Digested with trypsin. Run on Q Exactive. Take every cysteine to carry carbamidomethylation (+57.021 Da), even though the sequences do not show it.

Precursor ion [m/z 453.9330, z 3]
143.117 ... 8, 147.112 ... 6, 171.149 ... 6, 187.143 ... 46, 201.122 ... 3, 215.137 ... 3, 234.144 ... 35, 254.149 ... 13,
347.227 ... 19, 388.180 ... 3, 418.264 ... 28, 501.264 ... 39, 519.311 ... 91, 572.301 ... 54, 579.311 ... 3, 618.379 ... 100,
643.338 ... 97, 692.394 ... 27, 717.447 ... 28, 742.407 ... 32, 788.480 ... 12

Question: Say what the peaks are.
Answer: 618.379 (y6+) | 643.338 (b7+) | 519.311 (y5+) | 572.301 (b6+) | 501.264 (b5+) | 234.144 (y2+) | 742.407 (b8+) | 717.447 (y7+) | 418.264 (y4+) | 347.227 (y3+) | 788.480 (y8+) | 147.112 (y1+) | 201.122 (y4-NH3++) | 388.180 (b4+)

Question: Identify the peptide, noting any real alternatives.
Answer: KDGSIAAVVTALSK - very high, 99%